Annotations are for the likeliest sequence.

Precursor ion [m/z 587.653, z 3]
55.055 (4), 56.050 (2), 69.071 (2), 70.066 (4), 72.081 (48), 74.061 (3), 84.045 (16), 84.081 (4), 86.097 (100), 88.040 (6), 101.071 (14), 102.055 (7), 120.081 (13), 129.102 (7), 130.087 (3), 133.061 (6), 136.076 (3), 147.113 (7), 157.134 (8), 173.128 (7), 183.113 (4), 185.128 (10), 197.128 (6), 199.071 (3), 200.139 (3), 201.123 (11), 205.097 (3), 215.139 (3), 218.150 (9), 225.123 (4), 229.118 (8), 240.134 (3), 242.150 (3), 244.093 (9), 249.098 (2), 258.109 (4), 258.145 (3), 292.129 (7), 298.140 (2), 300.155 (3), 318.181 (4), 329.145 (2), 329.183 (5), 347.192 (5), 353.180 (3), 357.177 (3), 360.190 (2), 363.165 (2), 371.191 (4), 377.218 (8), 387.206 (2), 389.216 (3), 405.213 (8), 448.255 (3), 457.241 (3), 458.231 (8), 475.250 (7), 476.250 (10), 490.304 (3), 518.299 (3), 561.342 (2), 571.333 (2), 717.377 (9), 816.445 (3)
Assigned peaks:
m/z 72.081: imm. V
m/z 74.061: y1++
m/z 84.045: imm. E-H2O
m/z 84.081: imm. K-NH3
m/z 86.097: imm. L/I
m/z 88.040: imm. D
m/z 101.071: imm. Q
m/z 102.055: imm. E
m/z 120.081: imm. F
m/z 129.102: y1-H2O
m/z 130.087: y1-NH3
m/z 147.113: y1
m/z 157.134: internal-IA-CO
m/z 173.128: a2
m/z 183.113: b2-H2O
m/z 185.128: internal-IA
m/z 200.139: y2-H2O
m/z 201.123: b2
m/z 205.097: internal-GF
m/z 218.150: y2
m/z 229.118: internal-LD
m/z 240.134: b3-H2O
m/z 242.150: internal-IQ
m/z 244.093: internal-DQ
m/z 258.109: internal-QE
m/z 258.145: b3
m/z 292.129: internal-SGF
m/z 300.155: internal-ALD
m/z 318.181: internal-GFI
m/z 329.145: internal-QEA
m/z 329.183: y3-H2O
m/z 347.192: y3
m/z 353.180: internal-EIQ-H2O
m/z 357.177: internal-LDQ
m/z 371.191: internal-EIQ
m/z 377.218: a4
m/z 387.206: b4-H2O
m/z 389.216: internal-GFIA
m/z 405.213: b4
m/z 457.241: y4-H2O
m/z 475.250: y4
m/z 490.304: a5
m/z 518.299: b5
m/z 717.377: y6
m/z 816.445: y7
Peptide: LSGFIALDQVEIQEAK
How sure: firm
Theoretical neutral mass: 1759.9356 Da | Protein match: Large ribosomal subunit assembly factor BipA (bipA, A0A3F3H0F6) | Organism: Fructobacillus tropaeoli | Order taken from the database: L1-S2, A6-Q9, E11-I12

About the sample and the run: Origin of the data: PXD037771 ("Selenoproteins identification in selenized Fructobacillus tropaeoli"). The sample derives from Fructobacillus tropaeoli. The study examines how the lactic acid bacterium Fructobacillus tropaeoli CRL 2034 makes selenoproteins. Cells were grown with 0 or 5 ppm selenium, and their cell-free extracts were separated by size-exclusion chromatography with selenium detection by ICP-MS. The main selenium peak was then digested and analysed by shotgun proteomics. The sample: strain: CRL 2034; material: cell-free extract; medium: MRSf; time: 24 h growth; extract: size-exclusion chromatography selenium peak fraction, trypsin digest. For digestion, trypsin was used. The mass spectrometer used was Q Exactive HF, with HCD as the fragmentation method.